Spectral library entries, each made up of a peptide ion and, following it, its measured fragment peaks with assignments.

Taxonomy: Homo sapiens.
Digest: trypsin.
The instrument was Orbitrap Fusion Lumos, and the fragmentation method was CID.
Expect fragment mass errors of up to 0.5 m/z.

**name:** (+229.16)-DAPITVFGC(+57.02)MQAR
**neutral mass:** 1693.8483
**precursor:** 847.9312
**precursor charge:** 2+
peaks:
273.2;0.071,345.2;0.385 = b1,388.3;0.151 = a2,416.3;0.313 = b2,513.4;0.084 = b3
588.4;0.077,598.4;0.084 = a4,626.4;0.185 = b4,667.8;0.165,683.2;0.061
709.5;0.084 = b5-18,722.4;0.218 = y6,727.5;0.221 = b5,741.5;0.097,793.5;0.067
802.5;0.148,808.5;0.128 = b6-18,816.0;0.132,826.0;0.116,826.6;0.301 = b6
830.1;0.081,839.1;0.272 = prec-18(2+),869.5;0.322 = y7,968.5;0.122 = y8,973.6;0.175 = b7
1030.6;0.067 = b8,1069.6;0.276 = y9,1182.7;0.090 = y10,1190.7;0.069 = b9,1279.7;1.000 = y11
1280.6;0.078 = y11+i,1321.8;0.066 = b10,1350.7;0.565 = y12,1465.8;0.116,1520.9;0.086 = b12
1536.8;0.159,1537.8;0.159,1538.8;0.099,1539.8;0.111,1540.8;0.098
How sure: near certain, 99%

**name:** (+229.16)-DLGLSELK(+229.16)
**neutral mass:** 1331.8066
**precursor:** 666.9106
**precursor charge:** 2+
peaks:
230.2;0.232,345.2;0.673 = b1,376.3;0.668 = y1,429.1;0.342,430.3;0.183
458.3;0.309 = b2,477.4;0.181,489.4;0.694 = y2,515.4;0.371 = b3,546.4;0.218
588.1;0.172,600.5;0.219 = y3-18 or a4,601.4;0.307,618.5;0.280 = y3,628.5;0.593 = b4
642.9;0.211,645.6;0.385,646.6;0.271,649.1;0.240,652.0;0.303
655.1;0.391,656.0;0.550,658.0;1.000 = prec-18(2+),697.5;0.195 = b5-18,705.5;0.743 = y4
715.5;0.306 = b5,812.5;0.174,818.6;0.219 = y5,844.5;0.627 = b6,875.7;0.825 = y6
899.8;0.180,943.4;0.200,957.7;0.481 = b7,988.7;0.701 = y7,1103.7;0.279
1174.8;0.705,1175.7;0.628,1176.7;0.243,1177.8;0.620,1178.7;0.323
How sure: near certain, 99%

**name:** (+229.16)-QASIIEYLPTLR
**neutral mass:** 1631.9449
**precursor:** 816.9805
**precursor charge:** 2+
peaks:
358.3;0.271 = b1,417.2;0.235,486.4;0.178 = y4,488.3;0.526 = a3,516.4;0.226 = b3
587.3;0.201,588.4;0.365,599.4;0.180 = y5,626.1;0.349,629.4;0.220 = b4
657.8;0.206,669.1;0.204,679.4;0.338,688.5;0.184,742.5;0.286 = b5
762.5;0.455 = y6,767.1;0.205,795.1;0.256,796.0;0.297,799.2;0.195
808.2;0.430 = prec-18(2+),871.6;0.443 = b6,872.4;0.234 = b6+i,891.5;0.220 = y7,946.5;0.241
972.6;1.000,981.6;0.285,988.7;0.175,1004.6;0.389 = y8,1017.0;0.531
1034.6;0.296 = b7,1074.6;0.371,1147.8;0.597 = b8,1175.7;0.420,1204.7;0.416 = y10
1274.8;0.286,1275.8;0.639 = y11,1475.9;0.377,1477.9;0.182,1478.9;0.242
How sure: near certain, 99%